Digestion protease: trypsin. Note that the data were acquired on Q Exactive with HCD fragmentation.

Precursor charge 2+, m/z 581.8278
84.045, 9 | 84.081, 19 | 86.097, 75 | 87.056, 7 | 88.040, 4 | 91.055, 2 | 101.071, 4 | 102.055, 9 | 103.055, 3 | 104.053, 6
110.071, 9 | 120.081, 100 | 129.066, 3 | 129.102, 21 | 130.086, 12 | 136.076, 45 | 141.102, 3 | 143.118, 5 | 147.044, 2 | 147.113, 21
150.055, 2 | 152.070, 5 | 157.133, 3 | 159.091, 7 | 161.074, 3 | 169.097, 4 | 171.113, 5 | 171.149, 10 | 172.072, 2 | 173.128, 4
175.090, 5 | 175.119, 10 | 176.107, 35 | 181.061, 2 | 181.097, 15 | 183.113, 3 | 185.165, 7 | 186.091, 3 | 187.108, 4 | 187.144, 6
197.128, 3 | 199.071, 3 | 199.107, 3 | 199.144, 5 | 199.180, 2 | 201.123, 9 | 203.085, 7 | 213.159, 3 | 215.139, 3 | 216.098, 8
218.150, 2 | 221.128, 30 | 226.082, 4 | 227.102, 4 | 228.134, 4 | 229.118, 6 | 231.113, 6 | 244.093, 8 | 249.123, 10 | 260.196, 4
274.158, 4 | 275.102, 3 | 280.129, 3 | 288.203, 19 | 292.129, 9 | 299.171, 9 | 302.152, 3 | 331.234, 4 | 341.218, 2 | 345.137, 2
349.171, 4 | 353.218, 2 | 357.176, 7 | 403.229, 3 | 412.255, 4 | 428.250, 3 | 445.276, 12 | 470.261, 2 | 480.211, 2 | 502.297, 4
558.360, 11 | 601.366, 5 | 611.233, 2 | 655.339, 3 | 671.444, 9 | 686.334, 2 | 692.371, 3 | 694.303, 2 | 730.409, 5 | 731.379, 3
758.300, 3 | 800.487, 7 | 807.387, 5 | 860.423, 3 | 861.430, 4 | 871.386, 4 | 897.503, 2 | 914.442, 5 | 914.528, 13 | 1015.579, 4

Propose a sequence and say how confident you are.
FTNELINAIK
Match probability: 99%
Competing matches: none in contention

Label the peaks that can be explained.
84.045 immonium E-H2O; 84.081 immonium K-NH3; 86.097 immonium L/I; 87.056 immonium N; 102.055 immonium E; 120.081 immonium F; 129.102 y1-H2O; 130.086 y1-NH3; 147.113 y1; 221.128 a2; 231.113 b2-H2O; 249.123 b2; 260.196 y2; 299.171 int INA; 331.234 y3; 341.218 int LIN; 345.137 int TNE; 357.176 int NEL; 412.255 int LINA; 428.250 y4-NH3; 445.276 y4; 470.261 int NELI; 558.360 y5; 671.444 y6; 800.487 y7; 897.503 y8-NH3; 914.528 y8; 1015.579 y9

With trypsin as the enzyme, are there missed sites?
The peptide contains none.

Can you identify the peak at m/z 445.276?
Ion: y4. m/z: 445.276. Corresponds to the last 4 residues (NAIK), charge 1+.

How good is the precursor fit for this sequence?
The calculated m/z equals 581.8270; accordingly, the error equals +1.4 ppm.

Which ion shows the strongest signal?
The identity of the m/z 120.081 peak is immonium F: the immonium ion of phenylalanine.